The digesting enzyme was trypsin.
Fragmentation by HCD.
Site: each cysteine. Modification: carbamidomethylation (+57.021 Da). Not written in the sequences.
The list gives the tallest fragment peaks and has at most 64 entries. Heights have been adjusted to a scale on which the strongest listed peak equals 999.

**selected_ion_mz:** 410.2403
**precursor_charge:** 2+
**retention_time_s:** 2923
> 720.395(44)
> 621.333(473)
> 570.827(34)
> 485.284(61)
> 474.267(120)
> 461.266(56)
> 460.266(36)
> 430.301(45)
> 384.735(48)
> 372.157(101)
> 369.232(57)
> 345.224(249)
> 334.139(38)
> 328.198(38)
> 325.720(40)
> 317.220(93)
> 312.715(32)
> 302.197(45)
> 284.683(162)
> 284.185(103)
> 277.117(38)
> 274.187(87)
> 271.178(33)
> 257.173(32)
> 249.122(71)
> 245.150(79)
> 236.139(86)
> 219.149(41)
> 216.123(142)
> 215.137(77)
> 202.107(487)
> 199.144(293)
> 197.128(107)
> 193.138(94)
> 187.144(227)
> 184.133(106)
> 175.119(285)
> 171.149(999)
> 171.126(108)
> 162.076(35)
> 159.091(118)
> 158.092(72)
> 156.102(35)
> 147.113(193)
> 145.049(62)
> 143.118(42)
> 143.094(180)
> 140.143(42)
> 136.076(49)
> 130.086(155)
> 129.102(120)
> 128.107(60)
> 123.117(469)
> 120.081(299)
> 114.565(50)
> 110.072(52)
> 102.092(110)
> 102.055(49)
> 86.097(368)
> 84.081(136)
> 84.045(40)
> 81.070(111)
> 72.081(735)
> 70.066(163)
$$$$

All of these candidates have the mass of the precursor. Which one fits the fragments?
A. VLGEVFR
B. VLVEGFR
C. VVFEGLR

Answer: C

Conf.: confident, 99%
Explained peaks: 171.149 a2; 72.081 imm. V; 621.333 y5; 86.097 imm. L/I; 120.081 imm. F; 199.144 b2; 175.119 y1; 345.224 y3; 474.267 y4; 158.092 y1-NH3; 249.122 int FE-CO; 102.055 imm. E; 720.395 y6; 84.045 imm. E-H2O; 328.198 b3-H2O; 334.139 int FEG; 277.117 int FE; 271.178 y2-NH3